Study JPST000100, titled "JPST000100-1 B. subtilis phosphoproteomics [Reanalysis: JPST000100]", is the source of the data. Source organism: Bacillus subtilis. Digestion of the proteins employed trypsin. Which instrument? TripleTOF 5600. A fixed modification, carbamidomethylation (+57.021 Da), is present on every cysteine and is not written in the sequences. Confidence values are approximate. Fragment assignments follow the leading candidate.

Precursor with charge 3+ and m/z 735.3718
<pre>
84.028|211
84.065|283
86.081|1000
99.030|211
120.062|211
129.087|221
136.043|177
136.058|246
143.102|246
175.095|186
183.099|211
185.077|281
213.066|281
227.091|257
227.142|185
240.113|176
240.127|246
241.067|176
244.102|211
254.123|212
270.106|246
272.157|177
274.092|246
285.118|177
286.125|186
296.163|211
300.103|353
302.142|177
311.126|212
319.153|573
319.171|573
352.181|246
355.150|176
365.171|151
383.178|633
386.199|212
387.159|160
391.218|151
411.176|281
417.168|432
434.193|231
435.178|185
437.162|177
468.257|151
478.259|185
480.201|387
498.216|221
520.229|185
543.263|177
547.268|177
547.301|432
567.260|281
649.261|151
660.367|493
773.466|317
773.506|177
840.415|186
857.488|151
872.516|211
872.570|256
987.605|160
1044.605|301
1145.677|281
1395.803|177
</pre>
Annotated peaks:
270.106: a3
302.142: y3-NH3
319.171: y3
417.168: y4-NH3
434.193: y4
480.201: b5-H2O
498.216: b5
660.367: y6
872.516: y8
Likeliest peptide: (pyro)-QEGISVPDSYTGDVILLDGSR
ID confidence: 90%
Other contenders: none close
Monoisotopic mass: 2203.0645 Da
Precursor error: +13.2 ppm
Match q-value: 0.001
Measured neutral mass: 2203.094 Da
Order taken from the database: Q1-S5, V6-D13, V14-I15, G19-R21